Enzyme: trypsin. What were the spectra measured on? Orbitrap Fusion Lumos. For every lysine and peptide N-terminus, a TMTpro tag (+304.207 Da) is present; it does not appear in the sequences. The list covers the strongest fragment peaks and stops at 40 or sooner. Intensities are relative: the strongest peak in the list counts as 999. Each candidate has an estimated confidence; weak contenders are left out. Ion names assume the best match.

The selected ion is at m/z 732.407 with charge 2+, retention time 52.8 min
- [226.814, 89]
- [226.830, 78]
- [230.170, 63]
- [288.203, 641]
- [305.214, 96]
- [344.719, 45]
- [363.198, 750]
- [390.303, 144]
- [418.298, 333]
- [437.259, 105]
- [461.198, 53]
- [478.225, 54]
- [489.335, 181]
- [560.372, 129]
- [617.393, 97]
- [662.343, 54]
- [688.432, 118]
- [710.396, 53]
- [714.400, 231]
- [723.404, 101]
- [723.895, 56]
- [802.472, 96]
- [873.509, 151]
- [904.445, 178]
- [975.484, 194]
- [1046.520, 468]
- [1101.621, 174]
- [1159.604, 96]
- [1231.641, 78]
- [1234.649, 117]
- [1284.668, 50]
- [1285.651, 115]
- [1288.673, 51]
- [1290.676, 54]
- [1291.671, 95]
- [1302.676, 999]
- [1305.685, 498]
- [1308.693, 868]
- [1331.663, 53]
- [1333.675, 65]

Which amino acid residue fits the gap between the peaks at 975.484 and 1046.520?
With a residue mass of 71.037, alanine (A) matches the gap of 71.036.

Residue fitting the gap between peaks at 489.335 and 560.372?
The gap is 71.037, which matches alanine (A), residue mass 71.037.

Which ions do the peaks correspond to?
363.198 y3 +TSR | 478.225 y4 +D | 662.343 y6 +AL | 904.445 y9 +GAN | 975.484 y10 +A | 1046.520 y11 +A | 418.298 b1 +L | 489.335 b2 +A | 560.372 b3 +A | 617.393 b4 +G | 688.432 b5 +A | 802.472 b6 +N | 873.509 b7 +A | 1101.621 b9 +LD | 461.198 y4-NH3 | 390.303 a1 | 723.404 precursor-H2O++ | 723.895 precursor-NH3++ | 305.214 whole tag

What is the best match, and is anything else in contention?
LAAGANALDTSR
Assignment confidence: 0.99
Other contenders: -